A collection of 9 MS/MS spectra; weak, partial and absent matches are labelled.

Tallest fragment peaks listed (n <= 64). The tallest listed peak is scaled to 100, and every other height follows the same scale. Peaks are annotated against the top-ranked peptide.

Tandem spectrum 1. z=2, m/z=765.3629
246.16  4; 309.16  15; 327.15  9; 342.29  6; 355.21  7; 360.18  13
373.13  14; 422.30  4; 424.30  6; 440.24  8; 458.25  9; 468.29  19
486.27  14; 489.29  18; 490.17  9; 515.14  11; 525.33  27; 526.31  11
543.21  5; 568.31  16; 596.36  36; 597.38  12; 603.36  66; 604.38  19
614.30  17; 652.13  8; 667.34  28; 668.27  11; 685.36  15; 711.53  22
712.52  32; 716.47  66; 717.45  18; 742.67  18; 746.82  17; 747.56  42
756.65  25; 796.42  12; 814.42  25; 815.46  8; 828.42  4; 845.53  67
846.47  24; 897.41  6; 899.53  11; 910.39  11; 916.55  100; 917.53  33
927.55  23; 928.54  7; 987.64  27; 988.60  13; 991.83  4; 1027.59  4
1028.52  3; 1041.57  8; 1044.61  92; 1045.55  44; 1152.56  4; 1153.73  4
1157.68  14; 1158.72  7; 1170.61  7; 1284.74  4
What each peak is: 246.16 -> y(2); 342.29 -> y(3)-H2O; 355.21 -> b(3)-H2O; 360.18 -> y(3); 373.13 -> b(3); 458.25 -> a(4); 468.29 -> b(4)-H2O; 486.27 -> b(4); 489.29 -> y(4); 525.33 -> b(5)-H2O; 543.21 -> b(5); 596.36 -> b(6)-H2O; 603.36 -> y(5); 604.38 -> y(5) M+1; 614.30 -> b(6); 667.34 -> b(7)-H2O; 668.27 -> b(7)-H2O M+1; 685.36 -> b(7); 716.47 -> y(6); 717.45 -> y(6) M+1; 756.65 -> parent-H2O²⁺; 796.42 -> b(8)-H2O; 814.42 -> b(8); 815.46 -> b(8) M+1; 828.42 -> y(7)-NH3; 845.53 -> y(7); 846.47 -> y(7) M+1; 899.53 -> y(8)-NH3 or a(9); 916.55 -> y(8); 917.53 -> y(8) M+1; 927.55 -> b(9); 928.54 -> b(9) M+1; 987.64 -> y(9); 988.60 -> y(9) M+1; 1027.59 -> y(10)-NH3; 1041.57 -> b(10); 1044.61 -> y(10); 1045.55 -> y(10) M+1; 1152.56 -> b(11)-H2O; 1157.68 -> y(11); 1158.72 -> y(11) M+1; 1170.61 -> b(11); 1284.74 -> b(12)
Sequences that fit:
  [Formyl]-ESQIGAAELNENAR | low
  ES[Formyl]QIGAAELNENAR | low
The site of the modification is ambiguous.

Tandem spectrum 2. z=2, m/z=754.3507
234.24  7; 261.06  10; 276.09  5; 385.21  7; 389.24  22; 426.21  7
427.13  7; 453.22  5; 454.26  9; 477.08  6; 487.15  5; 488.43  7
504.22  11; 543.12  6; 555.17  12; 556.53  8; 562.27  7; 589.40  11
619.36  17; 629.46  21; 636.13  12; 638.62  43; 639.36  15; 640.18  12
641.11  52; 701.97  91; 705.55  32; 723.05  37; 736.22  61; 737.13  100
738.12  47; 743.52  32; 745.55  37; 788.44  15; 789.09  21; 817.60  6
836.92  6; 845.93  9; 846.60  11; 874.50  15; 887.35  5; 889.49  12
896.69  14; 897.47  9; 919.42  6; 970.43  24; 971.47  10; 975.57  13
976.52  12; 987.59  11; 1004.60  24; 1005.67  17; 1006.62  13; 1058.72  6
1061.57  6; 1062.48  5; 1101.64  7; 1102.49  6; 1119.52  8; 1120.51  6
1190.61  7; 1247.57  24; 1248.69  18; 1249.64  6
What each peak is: 261.06 -> b(2); 276.09 -> y(2); 389.24 -> y(3); 488.43 -> y(4); 504.22 -> b(4); 589.40 -> y(5); 619.36 -> b(5); 745.55 -> parent-H2O²⁺; 889.49 -> y(8); 919.42 -> b(8); 987.59 -> y(9)-NH3; 1004.60 -> y(9); 1005.67 -> y(9) M+1; 1101.64 -> b(10)-H2O; 1119.52 -> b(10); 1120.51 -> b(10) M+1; 1190.61 -> y(10); 1247.57 -> y(11); 1248.69 -> y(11) M+1
Sequences that fit:
  M[Oxidation]LGE[Carbamidomethyl]DEGNTVLEK | medium

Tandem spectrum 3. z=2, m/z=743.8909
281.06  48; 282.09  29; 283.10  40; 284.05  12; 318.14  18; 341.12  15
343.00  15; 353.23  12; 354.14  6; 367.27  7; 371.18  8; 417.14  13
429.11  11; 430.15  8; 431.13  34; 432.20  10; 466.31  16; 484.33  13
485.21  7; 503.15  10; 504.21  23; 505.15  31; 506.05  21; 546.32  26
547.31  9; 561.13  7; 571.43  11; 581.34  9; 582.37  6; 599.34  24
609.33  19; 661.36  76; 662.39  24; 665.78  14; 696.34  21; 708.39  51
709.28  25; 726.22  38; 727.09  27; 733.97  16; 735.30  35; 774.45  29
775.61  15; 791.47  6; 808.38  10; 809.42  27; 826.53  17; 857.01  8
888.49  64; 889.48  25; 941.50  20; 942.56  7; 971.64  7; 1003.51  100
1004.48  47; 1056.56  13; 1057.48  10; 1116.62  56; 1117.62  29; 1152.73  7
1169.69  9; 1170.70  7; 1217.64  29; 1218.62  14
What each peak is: nothing assigned
Sequences that fit: no confident match

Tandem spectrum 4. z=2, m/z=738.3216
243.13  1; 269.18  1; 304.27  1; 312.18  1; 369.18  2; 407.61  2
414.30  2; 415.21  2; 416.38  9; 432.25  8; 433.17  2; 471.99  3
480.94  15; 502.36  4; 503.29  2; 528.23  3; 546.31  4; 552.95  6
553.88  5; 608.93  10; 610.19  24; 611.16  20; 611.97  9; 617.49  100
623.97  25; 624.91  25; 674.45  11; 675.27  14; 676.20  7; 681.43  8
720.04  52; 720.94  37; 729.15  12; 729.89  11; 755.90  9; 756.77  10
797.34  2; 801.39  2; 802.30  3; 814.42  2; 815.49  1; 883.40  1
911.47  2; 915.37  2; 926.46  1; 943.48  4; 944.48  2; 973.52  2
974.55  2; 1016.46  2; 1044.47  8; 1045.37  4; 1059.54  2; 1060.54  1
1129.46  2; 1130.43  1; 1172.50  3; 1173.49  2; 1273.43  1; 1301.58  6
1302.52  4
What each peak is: 369.18 -> b(4)-H2O; 415.21 -> y(3)-NH3; 416.38 -> y(6)²⁺; 432.25 -> y(3); 433.17 -> y(3) M+1; 471.99 -> y(7)-H2O²⁺; 480.94 -> y(7)²⁺; 617.49 -> y(10)²⁺; 675.27 -> y(5); 676.20 -> y(5) M+1; 729.15 -> parent-H2O²⁺; 801.39 -> b(7); 814.42 -> y(6)-NH3; 815.49 -> y(6)-NH3 M+1; 915.37 -> b(8); 943.48 -> y(7)-NH3; 944.48 -> y(7)-NH3 M+1; 1044.47 -> b(9); 1045.37 -> b(9) M+1; 1129.46 -> y(9)-NH3; 1130.43 -> y(9)-NH3 M+1; 1172.50 -> b(10); 1173.49 -> b(10) M+1; 1301.58 -> b(11); 1302.52 -> b(11) M+1
Sequences that fit:
  [Formyl]-VDSGEERNEQER | fairly high
Intensity explained: 42%
Order not fixed by the main ion series: V1-D2, S3-E5

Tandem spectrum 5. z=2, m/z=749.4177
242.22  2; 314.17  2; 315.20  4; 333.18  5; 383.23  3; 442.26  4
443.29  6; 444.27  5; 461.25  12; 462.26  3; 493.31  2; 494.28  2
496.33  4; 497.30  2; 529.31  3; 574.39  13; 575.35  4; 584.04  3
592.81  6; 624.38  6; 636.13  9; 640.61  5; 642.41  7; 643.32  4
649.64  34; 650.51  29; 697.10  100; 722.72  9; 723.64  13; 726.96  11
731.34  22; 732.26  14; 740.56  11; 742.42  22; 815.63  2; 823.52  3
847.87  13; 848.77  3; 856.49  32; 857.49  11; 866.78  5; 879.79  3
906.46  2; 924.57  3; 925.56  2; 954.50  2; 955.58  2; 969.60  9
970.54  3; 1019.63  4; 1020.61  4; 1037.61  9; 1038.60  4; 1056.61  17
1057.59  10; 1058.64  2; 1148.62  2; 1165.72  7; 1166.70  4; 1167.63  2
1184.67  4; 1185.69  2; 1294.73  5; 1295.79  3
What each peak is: 314.17 -> b(3); 315.20 -> y(2)-H2O; 333.18 -> y(2); 442.26 -> b(4); 443.29 -> y(3)-H2O; 461.25 -> y(3); 462.26 -> y(3) M+1; 529.31 -> b(5); 574.39 -> y(4); 575.35 -> y(4) M+1; 592.81 -> y(10)²⁺; 624.38 -> b(6)-H2O; 642.41 -> b(6); 649.64 -> y(11)²⁺; 697.10 -> y(12)-H2O²⁺; 740.56 -> parent-H2O²⁺; 742.42 -> y(6); 856.49 -> y(7); 857.49 -> y(7) M+1; 906.46 -> b(9)-H2O; 924.57 -> b(9); 925.56 -> b(9) M+1; 969.60 -> y(8); 970.54 -> y(8) M+1; 1019.63 -> b(10)-H2O; 1037.61 -> b(10); 1056.61 -> y(9); 1057.59 -> y(9) M+1; 1148.62 -> b(11)-NH3; 1165.72 -> b(11); 1184.67 -> y(10); 1185.69 -> y(10) M+1
Sequences that fit:
  SILQSLNPALQE[Carbamidomethyl]K | low
  SILQSLNPALQEK[Carbamidomethyl] | very low
The site of the modification is ambiguous.

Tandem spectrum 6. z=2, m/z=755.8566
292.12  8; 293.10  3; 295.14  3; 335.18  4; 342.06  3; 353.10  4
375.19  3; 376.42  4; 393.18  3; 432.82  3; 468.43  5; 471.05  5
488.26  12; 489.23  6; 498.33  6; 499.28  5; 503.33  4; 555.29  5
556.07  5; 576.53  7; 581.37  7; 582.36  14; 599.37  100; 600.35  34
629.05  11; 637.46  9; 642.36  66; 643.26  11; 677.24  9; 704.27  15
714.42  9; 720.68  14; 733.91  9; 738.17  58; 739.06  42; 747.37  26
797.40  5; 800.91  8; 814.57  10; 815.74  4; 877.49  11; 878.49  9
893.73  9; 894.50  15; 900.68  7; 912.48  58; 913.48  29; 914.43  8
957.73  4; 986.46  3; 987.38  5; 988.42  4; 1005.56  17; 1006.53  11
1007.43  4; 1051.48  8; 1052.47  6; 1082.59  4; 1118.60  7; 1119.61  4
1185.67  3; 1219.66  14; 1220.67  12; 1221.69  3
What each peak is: 292.12 -> b(2); 375.19 -> b(3)-H2O; 393.18 -> b(3); 488.26 -> b(4)-H2O; 503.33 -> y(8)²⁺; 581.37 -> y(5)-H2O; 582.36 -> y(5)-NH3; 599.37 -> y(5); 600.35 -> y(5) M+1; 714.42 -> y(6); 797.40 -> b(6); 877.49 -> y(7); 894.50 -> b(7)-H2O; 912.48 -> b(7); 913.48 -> b(7) M+1; 1005.56 -> y(8); 1006.53 -> y(8) M+1; 1118.60 -> y(9); 1119.61 -> y(9) M+1; 1219.66 -> y(10); 1220.67 -> y(10) M+1
Sequences that fit:
  YQTIQYDPPET[Formyl]K | fairly high
Intensity explained: 47%
Order not fixed by the main ion series: Y1-Q2, P8-K12

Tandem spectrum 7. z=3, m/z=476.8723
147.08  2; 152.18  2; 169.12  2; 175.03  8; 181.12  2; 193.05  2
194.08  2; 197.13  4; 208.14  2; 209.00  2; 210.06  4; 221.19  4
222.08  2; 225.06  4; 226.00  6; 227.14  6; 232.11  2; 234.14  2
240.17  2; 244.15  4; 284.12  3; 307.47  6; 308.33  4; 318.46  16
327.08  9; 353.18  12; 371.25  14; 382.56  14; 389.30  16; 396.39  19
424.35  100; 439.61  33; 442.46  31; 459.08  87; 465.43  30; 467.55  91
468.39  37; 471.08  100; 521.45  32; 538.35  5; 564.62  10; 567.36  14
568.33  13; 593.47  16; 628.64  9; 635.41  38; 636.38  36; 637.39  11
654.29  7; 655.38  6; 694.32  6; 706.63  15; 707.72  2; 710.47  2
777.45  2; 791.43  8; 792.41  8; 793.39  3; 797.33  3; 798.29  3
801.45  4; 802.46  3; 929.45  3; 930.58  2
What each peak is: 147.08 -> y(1); 226.00 -> b(2)-H2O; 284.12 -> b(3)-NH3; 327.08 -> b(6)²⁺; 389.30 -> y(6)²⁺; 439.61 -> y(7)²⁺; 471.08 -> parent-H2O³⁺; 521.45 -> y(8)²⁺; 564.62 -> y(9)²⁺; 593.47 -> y(10)²⁺; 777.45 -> y(6); 797.33 -> b(7)-H2O
Sequences that fit:
  QDGSYTYHS[Formyl]TNK | low
  QDGSYTYHST[Formyl]NK | very low
The site of the modification is ambiguous.

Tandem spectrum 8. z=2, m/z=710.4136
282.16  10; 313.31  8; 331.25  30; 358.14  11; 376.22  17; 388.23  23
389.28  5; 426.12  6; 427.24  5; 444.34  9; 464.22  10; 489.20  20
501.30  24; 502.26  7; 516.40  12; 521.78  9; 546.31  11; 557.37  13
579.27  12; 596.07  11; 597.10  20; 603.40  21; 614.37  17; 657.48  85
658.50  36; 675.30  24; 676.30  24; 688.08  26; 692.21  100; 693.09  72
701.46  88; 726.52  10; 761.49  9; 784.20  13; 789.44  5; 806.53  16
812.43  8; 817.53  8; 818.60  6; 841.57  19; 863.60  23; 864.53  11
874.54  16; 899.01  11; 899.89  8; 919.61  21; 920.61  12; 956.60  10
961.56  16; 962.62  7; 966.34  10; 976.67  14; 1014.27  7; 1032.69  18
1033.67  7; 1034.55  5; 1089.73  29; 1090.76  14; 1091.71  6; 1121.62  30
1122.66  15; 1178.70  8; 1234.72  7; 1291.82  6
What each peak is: 282.16 -> b(2)-NH3; 313.31 -> y(3)-H2O; 331.25 -> y(3); 501.30 -> b(4); 502.26 -> b(4) M+1; 546.31 -> y(5); 614.37 -> b(5); 701.46 -> parent-H2O²⁺; 761.49 -> b(6); 789.44 -> y(7)-NH3; 806.53 -> y(7); 874.54 -> b(7); 919.61 -> y(8); 920.61 -> y(8) M+1; 961.56 -> b(8); 962.62 -> b(8) M+1; 1089.73 -> b(9); 1090.76 -> b(9) M+1; 1121.62 -> y(10); 1122.66 -> y(10) M+1; 1234.72 -> y(11)
Sequences that fit:
  K[Carbamidomethyl]LSDIFLSKPSK | very low
  [Carbamidomethyl]-KLSDIFLSKPSK | very low
  KLSD[Carbamidomethyl]IFLSKPSK | very low
The site of the modification is ambiguous.

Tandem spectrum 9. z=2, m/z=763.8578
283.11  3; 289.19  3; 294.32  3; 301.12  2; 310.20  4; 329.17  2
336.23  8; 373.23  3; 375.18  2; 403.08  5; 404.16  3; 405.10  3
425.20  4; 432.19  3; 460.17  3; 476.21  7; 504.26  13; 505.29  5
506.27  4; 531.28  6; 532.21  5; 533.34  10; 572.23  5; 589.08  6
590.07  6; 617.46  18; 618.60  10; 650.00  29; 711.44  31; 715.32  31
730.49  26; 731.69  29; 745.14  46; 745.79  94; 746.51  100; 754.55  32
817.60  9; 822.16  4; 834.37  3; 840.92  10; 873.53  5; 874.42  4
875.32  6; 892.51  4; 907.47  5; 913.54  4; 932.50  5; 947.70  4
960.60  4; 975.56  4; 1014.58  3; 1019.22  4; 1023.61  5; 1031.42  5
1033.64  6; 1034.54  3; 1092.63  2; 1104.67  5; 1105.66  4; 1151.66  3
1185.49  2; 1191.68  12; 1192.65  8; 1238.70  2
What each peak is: 289.19 -> y(3); 336.23 -> b(2); 476.21 -> b(4)-H2O; 504.26 -> y(5); 505.29 -> y(5) M+1; 617.46 -> y(6); 730.49 -> y(7); 754.55 -> parent-H2O²⁺; 817.60 -> y(8); 892.51 -> b(8)-H2O; 932.50 -> y(9); 1023.61 -> b(9); 1033.64 -> y(10); 1034.54 -> y(10) M+1; 1104.67 -> y(11); 1105.66 -> y(11) M+1; 1191.68 -> y(12); 1192.65 -> y(12) M+1; 1238.70 -> b(11)
Sequences that fit:
  [Carbamidomethyl]-YDSATDSLLTNGGR | low
  YD[Carbamidomethyl]SATDSLLTNGGR | very low
The site of the modification is ambiguous.

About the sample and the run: The biological source of the sample is Saccharomyces cerevisiae. The study asks whether the histone H3K4 methyltransferase complex SET1C/COMPASS interacts with and methylates the SWI/SNF remodeler subunit Snf2 in vivo. GFP-tagged Snf2 was affinity-purified with GFP nanobodies from wild-type and set1 deletion yeast strains (three biological replicates each, plus untagged controls), and co-purifying proteins and modifications were identified by LC-MS/MS. Proteolysis: trypsin. Acquisition was done on Orbitrap Fusion. Fragment tolerance: 0.5 m/z.